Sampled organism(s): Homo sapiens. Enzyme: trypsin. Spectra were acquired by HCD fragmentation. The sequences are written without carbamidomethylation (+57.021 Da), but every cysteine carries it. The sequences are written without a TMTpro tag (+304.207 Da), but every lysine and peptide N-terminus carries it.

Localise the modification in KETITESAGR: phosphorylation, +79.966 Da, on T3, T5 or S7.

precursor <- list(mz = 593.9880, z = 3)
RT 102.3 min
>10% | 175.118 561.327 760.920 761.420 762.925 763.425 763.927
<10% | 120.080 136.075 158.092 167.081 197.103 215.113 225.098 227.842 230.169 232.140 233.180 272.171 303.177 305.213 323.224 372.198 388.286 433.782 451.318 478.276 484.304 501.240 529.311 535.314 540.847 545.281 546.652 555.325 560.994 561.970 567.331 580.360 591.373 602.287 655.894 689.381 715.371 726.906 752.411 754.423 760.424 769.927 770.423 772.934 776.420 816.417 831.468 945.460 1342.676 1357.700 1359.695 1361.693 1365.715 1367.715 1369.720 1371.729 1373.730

Supporting ion data: b5(2+) at 591.373 and b6(2+) at 655.894. Fit: S7, not T5. Modification at S7 explains b3(2+) at 484.304, b4(2+) at 540.847 and b5(2+) at 591.373; modification at T3 does not. It sits on S7: KETITES[+79.9663]AGR.

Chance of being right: 0.99
Fragment assignments: 158.092 -> y1-NH3, 175.118 -> y1, 215.113 -> y2-NH3, 232.140 -> y2, 303.177 -> y3, 305.213 -> intact tag, 372.198 -> y4-H3PO4, 433.782 -> b2(2+), 484.304 -> b3(2+), 501.240 -> y5-H3PO4, 540.847 -> b4(2+), 561.327 -> precursor-H3PO4(3+), 591.373 -> b5(2+), 602.287 -> y6-H3PO4, 655.894 -> b6(2+), 715.371 -> y7-H3PO4, 816.417 -> y8-H3PO4, 945.460 -> y9-H3PO4